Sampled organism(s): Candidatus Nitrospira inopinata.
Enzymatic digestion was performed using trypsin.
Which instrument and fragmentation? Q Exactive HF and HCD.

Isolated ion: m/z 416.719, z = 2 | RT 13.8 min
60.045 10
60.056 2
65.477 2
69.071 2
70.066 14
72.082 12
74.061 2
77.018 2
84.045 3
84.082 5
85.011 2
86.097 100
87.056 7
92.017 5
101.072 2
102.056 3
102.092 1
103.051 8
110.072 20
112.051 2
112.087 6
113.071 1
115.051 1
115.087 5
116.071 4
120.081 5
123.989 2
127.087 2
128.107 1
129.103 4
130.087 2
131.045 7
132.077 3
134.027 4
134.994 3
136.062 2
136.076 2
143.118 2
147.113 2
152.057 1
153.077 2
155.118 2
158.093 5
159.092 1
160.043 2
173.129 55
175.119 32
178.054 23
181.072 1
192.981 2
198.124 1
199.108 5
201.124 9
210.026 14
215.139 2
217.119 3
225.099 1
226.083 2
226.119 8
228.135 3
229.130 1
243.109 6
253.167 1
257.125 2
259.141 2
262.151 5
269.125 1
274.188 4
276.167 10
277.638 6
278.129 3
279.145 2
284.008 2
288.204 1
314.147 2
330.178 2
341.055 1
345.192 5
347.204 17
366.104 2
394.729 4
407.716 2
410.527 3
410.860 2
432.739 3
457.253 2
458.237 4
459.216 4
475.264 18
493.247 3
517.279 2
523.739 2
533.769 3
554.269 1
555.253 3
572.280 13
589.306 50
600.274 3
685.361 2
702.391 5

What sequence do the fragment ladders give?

Precursor: m/z 416.719; charge: 2+; neutral mass: 831.423 Da.

For the y series, read from the C-terminus and start from water plus a proton (19.018):
y1 175.119: +156.101 = R
y2 276.167: +101.048 = T
y3 347.204: +71.037 = A
y4 475.264: +128.060 = Q
y5 589.306: +114.042 = N
y6 702.391: +113.085 = L/I
Delta (MH+ - last y): 130.04 = S with the terminal +43.01

For the matched peptide, (carb)-SINQATR, the calculated mass is 831.420 Da. The steps do not tell L from I, so the letters chosen there are not shown by the ladders.

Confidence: 90%
Matched peaks:
ion	m/z
y1	175.119
y2	276.167
y3	347.204
y4	475.264
y5	589.306
y6	702.391
b1	131.045
y1-NH3	158.093
y2-NH3	259.141
y4-H2O	457.253
y4-NH3	458.237
y4-H2O²⁺	229.130
y5-NH3	572.280
y6-NH3	685.361
b2-H2O	226.119
a1	103.051
a3	330.178
parent-H2O²⁺	407.716
int(IN)	228.135
int(NQ)	243.109
int(NQA)	314.147
S immonium	60.045
T immonium	74.061
Q-NH3 immonium	84.045
L/I immonium	86.097
N immonium	87.056
Q immonium	101.072
R-NH3 immonium	112.087